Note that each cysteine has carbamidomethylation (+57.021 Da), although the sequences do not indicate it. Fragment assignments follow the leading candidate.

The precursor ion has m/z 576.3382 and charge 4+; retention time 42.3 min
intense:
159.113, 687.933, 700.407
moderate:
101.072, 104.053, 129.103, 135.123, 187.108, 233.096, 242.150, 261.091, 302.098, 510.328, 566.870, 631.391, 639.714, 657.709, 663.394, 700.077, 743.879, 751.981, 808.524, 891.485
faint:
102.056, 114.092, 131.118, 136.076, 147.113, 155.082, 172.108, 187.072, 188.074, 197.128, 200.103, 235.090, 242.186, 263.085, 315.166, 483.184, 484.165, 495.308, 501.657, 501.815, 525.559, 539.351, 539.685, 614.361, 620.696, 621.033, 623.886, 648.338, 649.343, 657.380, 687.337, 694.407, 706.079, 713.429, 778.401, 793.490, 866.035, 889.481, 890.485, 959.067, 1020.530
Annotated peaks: 147.113 (y(1) +K), 510.328 (y(9)^2), 566.870 (y(10)^2 +I), 631.391 (y(11)^2 +E), 687.933 (y(12)^2 +I), 751.981 (y(13)^2 +K), 501.657 (y(13)^3), 808.524 (y(14)^2 +L), 539.351 (y(14)^3), 866.035 (y(15)^2 +D), 959.067 (y(17)^2 +GE), 639.714 (y(17)^3), 663.394 (y(18)^3 +A), 706.079 (y(19)^3 +Q), 187.108 (b(2) +SV), 315.166 (b(3) +Q), 129.103 (y(1)-18), 501.815 (y(9)-17^2), 159.113 (a(2)), 172.108 (internal-QA-28), 187.072 (internal-GE), 197.128 (internal-PV), 200.103 (internal-QA), 242.186 (internal-LK), 302.098 (internal-GED), 101.072 (imm Q), 102.056 (imm E), 539.685 (y(14)^3 M+1)
Proposed peptide: SVQAGEDLKIEIPVIGRPRPK
Chance of being right: 99%
Modified residues: none
Formula: C102H176N30O30
Calculated mass: 2301.3169 Da
Error: +3.0 ppm
Intensity explained: 57%
Cleavages seen: 11 of 20
Source protein: Titin (Ttn, A2ASS6)
Observed mass: 2301.324 Da
Residues the ladder does not order: S1-V2, G5-E6, P13-P20

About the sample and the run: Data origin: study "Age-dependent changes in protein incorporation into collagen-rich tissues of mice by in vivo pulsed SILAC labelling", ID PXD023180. Taxonomy: Mus musculus. Sample details: treatment: pulsed SILAC heavy lysine diet. The sample was digested using trypsin. The data were collected using HCD fragmentation.